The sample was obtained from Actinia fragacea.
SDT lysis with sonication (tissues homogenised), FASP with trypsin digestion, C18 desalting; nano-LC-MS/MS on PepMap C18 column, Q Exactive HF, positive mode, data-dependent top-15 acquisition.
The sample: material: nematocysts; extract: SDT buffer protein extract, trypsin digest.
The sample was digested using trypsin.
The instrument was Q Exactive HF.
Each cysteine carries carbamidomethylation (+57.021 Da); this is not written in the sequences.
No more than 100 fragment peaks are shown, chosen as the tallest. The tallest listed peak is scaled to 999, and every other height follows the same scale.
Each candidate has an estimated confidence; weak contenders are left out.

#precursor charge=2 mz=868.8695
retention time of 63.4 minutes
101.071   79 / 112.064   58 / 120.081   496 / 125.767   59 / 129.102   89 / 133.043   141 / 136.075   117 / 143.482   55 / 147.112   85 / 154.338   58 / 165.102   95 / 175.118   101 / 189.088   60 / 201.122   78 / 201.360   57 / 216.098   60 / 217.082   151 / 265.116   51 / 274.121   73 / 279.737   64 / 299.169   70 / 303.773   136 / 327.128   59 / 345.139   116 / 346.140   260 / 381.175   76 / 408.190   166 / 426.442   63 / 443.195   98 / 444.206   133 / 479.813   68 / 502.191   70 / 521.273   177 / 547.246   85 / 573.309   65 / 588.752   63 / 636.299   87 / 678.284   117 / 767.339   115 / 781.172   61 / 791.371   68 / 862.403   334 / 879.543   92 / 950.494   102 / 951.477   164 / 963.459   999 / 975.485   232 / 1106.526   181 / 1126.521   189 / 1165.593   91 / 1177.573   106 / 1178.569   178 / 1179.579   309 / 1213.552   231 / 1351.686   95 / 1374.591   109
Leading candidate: DTFCSYPVMDLCTK
Probability correct: 0.99
Formula: C74H113N17O25S3
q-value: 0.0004
Neutral mass: 1735.724 Da
Stretches of unproven order: D1-T2, F3-C4, P7-V8, C12-T13
Fragment assignments:
120.081 → immonium F
129.102 → y1-H2O
133.043 → immonium C(cam)
136.075 → immonium Y
147.112 → y1
189.088 → a2
217.082 → b2
274.121 → int(LC)
346.140 → b3-H2O
408.190 → y3
443.195 → int(PVMD)
521.273 → y4
636.299 → y5
678.284 → y11-H2O++
767.339 → y6
963.459 → y8
1126.521 → y9
1213.552 → y10